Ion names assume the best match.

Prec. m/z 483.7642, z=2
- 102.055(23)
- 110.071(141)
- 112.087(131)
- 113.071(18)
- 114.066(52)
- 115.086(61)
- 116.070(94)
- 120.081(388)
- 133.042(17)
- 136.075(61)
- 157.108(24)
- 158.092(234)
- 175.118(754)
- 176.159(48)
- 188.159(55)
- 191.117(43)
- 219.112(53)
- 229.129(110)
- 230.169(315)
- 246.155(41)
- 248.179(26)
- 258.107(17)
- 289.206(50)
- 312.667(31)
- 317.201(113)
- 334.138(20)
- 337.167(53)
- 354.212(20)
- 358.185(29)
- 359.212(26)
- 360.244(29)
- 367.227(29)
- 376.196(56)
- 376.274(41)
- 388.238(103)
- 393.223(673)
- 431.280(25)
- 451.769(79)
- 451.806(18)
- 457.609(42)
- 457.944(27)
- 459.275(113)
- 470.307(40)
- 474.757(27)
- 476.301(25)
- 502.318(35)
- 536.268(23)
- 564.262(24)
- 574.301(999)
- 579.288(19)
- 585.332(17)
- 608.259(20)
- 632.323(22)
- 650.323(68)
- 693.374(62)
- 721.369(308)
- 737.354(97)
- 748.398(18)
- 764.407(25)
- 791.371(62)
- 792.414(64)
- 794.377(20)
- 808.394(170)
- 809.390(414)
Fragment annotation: 112.087 (imm(R-NH3)); 120.081 (imm(F)); 157.108 (y1-H2O); 158.092 (y1-NH3); 175.118 (y1); 191.117 (internal FA-CO); 219.112 (internal FA); 229.129 (y2-NH3); 230.169 (intact tag); 246.155 (y2); 258.107 (internal AAD); 289.206 (a1); 317.201 (b1); 334.138 (internal ADF); 360.244 (a2); 376.196 (y3-NH3); 388.238 (b2); 393.223 (y3); 431.280 (a3); 459.275 (b3); 474.757 (precursor-H2O^2); 574.301 (b4); 579.288 (y5); 650.323 (y6); 693.374 (a5); 721.369 (b5); 764.407 (a6); 792.414 (b6)
Top hit: (tmt)-SAADFAR - secure, 98%
Modified residues: a TMT 6/10/11-plex tag on the N-terminus
Mass error: +0.5 ppm
Explained intensity: 71%
Cleavages seen: 6 of 6
Protein's organism: Nematostella vectensis
Residues the ladder does not order: none

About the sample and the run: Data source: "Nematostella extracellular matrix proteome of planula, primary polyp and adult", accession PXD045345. The sample was obtained from Nematostella vectensis. Sample conditions: material: decellularized mesoglea (extracellular matrix). The proteins had been digested by trypsin. The peptides were measured on Q Exactive.